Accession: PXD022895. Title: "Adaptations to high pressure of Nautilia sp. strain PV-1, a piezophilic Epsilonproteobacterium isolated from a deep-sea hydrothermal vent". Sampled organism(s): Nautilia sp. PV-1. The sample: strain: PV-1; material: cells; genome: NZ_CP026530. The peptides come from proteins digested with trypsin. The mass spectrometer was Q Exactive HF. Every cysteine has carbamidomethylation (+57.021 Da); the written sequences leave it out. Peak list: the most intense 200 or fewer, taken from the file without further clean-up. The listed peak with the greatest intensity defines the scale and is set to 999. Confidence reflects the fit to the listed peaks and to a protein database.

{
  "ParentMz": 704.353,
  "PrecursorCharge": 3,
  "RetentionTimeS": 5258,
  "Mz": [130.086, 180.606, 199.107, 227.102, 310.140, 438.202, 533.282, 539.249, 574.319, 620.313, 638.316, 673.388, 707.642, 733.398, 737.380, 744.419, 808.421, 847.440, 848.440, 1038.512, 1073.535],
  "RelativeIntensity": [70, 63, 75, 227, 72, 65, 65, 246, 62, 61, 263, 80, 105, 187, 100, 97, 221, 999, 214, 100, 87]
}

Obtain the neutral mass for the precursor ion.
The calculation (m/z − 1.00728) × 3 returns 2110.037 Da.

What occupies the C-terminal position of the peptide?
Lysine [K].

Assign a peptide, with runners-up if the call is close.
RYNVSLNPETEAVVTM[Oxidation]GSK
Match probability: 99%

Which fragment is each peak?
438.202 y4, 539.249 y5, 638.316 y6, 737.380 y7, 808.421 y8, 1038.512 y10, 533.282 b4, 620.313 b5, 733.398 b6, 847.440 b7, 1073.535 b9, 130.086 y1-NH3, 574.319 y6-CH4SO, 673.388 y7-CH4SO, 744.419 y8-CH4SO, 199.107 internal PE-CO, 227.102 internal PE, 848.440 b7 iso1

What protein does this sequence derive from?
Aspartate amino transferase (NAMH_0469, B9L8C9, Nautilia profundicola), residues 84 to 102.

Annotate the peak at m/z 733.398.
For m/z 733.398, the assignment is b6: the first 6 residues (RYNVSL), charge 1+.

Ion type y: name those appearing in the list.
y4, y5, y6, y7, y8 and y10.